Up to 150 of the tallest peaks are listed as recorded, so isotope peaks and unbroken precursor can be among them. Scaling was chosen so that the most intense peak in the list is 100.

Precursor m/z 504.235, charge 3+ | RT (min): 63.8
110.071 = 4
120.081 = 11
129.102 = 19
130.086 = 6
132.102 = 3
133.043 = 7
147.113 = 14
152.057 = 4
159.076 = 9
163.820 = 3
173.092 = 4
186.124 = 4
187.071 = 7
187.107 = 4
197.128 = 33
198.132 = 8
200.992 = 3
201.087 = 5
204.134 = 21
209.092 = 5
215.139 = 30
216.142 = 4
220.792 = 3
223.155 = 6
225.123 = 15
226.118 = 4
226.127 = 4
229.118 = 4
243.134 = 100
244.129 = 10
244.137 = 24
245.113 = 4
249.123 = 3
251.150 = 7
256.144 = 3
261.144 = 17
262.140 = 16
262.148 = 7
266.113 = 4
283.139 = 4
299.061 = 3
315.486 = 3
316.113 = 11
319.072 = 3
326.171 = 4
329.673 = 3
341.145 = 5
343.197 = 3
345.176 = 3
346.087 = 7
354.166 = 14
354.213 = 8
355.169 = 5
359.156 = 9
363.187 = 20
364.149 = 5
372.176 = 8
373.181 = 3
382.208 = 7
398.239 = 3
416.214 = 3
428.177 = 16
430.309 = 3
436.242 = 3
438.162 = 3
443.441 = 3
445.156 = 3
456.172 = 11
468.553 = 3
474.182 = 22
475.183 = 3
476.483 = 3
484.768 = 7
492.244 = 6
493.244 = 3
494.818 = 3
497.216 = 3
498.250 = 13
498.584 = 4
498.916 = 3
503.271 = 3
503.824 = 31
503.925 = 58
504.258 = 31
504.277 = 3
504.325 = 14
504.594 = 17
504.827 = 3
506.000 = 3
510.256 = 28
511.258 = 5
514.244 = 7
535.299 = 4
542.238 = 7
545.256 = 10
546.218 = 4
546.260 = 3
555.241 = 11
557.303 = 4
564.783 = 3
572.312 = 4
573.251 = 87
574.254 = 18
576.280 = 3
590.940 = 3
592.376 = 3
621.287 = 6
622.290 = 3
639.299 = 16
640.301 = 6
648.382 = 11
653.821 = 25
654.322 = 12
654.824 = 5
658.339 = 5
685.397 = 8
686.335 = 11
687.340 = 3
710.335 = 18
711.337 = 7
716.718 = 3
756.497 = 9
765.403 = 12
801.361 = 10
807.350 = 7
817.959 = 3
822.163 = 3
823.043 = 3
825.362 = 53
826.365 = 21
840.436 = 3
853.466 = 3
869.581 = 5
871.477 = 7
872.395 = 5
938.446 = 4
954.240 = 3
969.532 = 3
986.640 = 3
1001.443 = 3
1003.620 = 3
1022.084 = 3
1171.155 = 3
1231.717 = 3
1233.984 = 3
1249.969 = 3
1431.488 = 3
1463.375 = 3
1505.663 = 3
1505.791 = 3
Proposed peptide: KDDDVIDAEFTDK
Estimated confidence: 0.99
Modifications: none
Monoisotopic mass: 1509.6835 Da
Matched intensity: 39%
Cleavages seen: 11 of 12
Peak assignments: 120.08 is imm. F | 129.10 is y1-H2O | 130.09 is y1-NH3 | 147.11 is y1 | 173.09 is y3-H2O 2+ | 226.12 is b2-H2O | 244.13 is b2 | 245.11 is y2-NH3 | 262.14 is y2 | 316.11 is int(DAE) | 341.15 is b3-H2O | 345.18 is y3-H2O | 346.09 is int(DDD) | 359.16 is b3 | 363.19 is y3 | 364.15 is int(FTD) | 445.16 is int(DDDV) | 456.17 is b4-H2O | 474.18 is b4 | 475.18 is b4 iso1 | 492.24 is y4-H2O | 493.24 is y4-H2O iso1 | 510.26 is y4 | 511.26 is y4 iso1 | 545.26 is a5 | 546.26 is a5 iso1 | 555.24 is b5-H2O | 573.25 is b5 | 574.25 is b5 iso1 | 621.29 is y5-H2O | 622.29 is y5-H2O iso1 | 639.30 is y5 | 640.30 is y5 iso1 | 658.34 is a6 | 686.34 is b6 | 687.34 is b6 iso1 | 710.34 is y6 | 711.34 is y6 iso1 | 801.36 is b7 | 807.35 is y7-H2O | 825.36 is y7 | 826.37 is y7 iso1 | 872.40 is b8 | 938.45 is y8 | 1001.44 is b9

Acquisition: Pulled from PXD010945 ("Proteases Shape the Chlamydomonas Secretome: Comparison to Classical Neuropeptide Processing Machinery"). Sample origin: Chlamydomonas reinhardtii. Soluble secretome of mating Chlamydomonas reinhardtii gametes (plus and minus mixed) was analysed to find proteases and cleaved extracellular matrix proteins such as pherophorins. Proteins were fractionated by SDS-PAGE gel slices and identified by LC-MS/MS. Runs are replicate secretome preparations without a comparison between conditions. Proteins were subjected to digestion with trypsin. The instrument was Orbitrap Fusion.